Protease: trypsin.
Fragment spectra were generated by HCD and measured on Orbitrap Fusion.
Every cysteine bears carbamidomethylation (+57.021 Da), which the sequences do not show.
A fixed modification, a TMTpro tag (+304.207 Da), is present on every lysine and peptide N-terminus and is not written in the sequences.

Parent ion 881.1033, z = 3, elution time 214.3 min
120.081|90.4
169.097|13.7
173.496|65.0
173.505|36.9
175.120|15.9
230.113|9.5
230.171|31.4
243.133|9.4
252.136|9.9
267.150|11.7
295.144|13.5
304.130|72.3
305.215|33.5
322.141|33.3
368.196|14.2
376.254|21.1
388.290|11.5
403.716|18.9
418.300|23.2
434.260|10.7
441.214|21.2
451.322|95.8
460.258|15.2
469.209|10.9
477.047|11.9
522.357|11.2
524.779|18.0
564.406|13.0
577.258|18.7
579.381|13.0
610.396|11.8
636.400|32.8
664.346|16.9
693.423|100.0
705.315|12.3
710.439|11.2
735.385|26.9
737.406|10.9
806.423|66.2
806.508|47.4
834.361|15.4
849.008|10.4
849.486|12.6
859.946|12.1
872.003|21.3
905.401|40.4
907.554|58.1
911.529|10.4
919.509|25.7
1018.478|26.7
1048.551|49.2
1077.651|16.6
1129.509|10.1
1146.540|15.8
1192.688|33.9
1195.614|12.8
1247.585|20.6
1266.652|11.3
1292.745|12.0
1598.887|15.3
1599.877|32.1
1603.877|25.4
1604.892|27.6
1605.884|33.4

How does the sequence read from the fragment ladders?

The precursor, m/z 881.1033 with charge state 3+, has neutral mass 2640.288 Da.

The y series goes from the C-terminus, and its starting value is water plus a proton (19.018):
y1 175.120: +156.102 = R
y? 577.258: +402.138 = unidentified residues
y? 705.315: +128.057 = Q
y? 834.361: +129.046 = E
y? 905.401: +71.040 = A
y? 1018.478: +113.077 = L/I
y? 1146.540: +128.062 = Q
y? 1247.585: +101.045 = T
Step from the last y ion to MH+: 1393.71 = unidentified residues

The b ladder begins at 1.007 (a proton) and is read from the N-terminus:
b1 434.260: +433.253 = E with the terminal +304.21
b3 664.346: +230.086 = maybe E + T; order not shown
b4 735.385: +71.039 = A
b5 806.423: +71.038 = A
b6 919.509: +113.086 = L/I
b7 1048.551: +129.042 = E
b8 1195.614: +147.063 = F
b9 1266.652: +71.038 = A

Given the precursor mass, the b ion at 1266.652 and the y ion at 1247.585 break bonds that are 128.07 apart: Q

Reading, N- to C-terminus: E<gap 230.086>AALEFAQTQLAEQ<gap 402.138>R (unresolved stretches are given as masses). L stands for leucine or isoleucine, which have the same mass.

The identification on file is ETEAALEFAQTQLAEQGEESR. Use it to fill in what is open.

The gap of 230.086 is TE, calculated 230.090.
The gap of 402.138 is GEES, calculated 402.139.
Peptide mass: 2640.284 Da (calculated).

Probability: 99%
Matched peaks: 120.081: imm F, 175.120: y1, 305.215: whole tag, 434.260: b1, 577.258: y5, 664.346: b3, 705.315: y6, 735.385: b4, 806.423: b5, 834.361: y7, 905.401: y8, 919.509: b6, 1018.478: y9, 1048.551: b7, 1129.509: y10-NH3, 1146.540: y10, 1195.614: b8, 1247.585: y11, 1266.652: b9